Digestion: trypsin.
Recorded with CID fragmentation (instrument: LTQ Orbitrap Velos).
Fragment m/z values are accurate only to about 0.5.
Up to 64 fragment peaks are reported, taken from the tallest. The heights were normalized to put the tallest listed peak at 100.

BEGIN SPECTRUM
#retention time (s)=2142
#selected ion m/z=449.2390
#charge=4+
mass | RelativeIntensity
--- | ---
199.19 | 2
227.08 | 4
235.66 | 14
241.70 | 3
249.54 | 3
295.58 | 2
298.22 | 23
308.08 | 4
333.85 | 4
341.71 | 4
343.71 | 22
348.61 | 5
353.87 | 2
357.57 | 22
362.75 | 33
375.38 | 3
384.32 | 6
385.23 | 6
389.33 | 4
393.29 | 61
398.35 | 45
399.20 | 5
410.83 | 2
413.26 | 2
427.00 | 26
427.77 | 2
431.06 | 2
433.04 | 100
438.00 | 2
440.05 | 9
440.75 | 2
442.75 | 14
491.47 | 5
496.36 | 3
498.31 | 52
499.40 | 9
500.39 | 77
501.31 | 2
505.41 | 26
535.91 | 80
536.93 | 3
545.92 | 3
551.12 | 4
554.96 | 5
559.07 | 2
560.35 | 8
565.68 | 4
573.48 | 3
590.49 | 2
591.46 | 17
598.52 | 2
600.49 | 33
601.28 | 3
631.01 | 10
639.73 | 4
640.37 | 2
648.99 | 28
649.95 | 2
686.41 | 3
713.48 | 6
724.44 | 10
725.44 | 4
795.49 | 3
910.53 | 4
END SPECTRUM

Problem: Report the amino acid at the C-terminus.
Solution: That is arginine (R).

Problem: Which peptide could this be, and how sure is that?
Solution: LRDIPEADVVAVM[+15.9949]GHR (very strong, 99%)

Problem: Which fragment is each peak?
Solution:
m/z 433.04: y12³⁺
m/z 535.91: y10²⁺
m/z 500.39: y9²⁺
m/z 393.29: y7²⁺
m/z 498.31: b4
m/z 398.35: b7²⁺
m/z 600.49: y11²⁺
m/z 362.75: b6²⁺
m/z 648.99: y12²⁺
m/z 505.41: b9²⁺
m/z 298.22: b5²⁺
m/z 343.71: y6²⁺
m/z 357.57: y10³⁺
m/z 591.46: y11-H2O²⁺
m/z 442.75: y8²⁺
m/z 724.44: b6
m/z 631.01: b12-H2O²⁺
m/z 499.40: b4 13C
m/z 713.48: b13²⁺
m/z 725.44: b6 13C
m/z 910.53: b8
m/z 686.41: y6
m/z 795.49: b7
m/z 590.49: b11²⁺

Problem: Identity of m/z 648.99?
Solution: For m/z 648.99, the assignment is y12²⁺: the last 12 residues (PEADVVAVMGHR), charge 2+.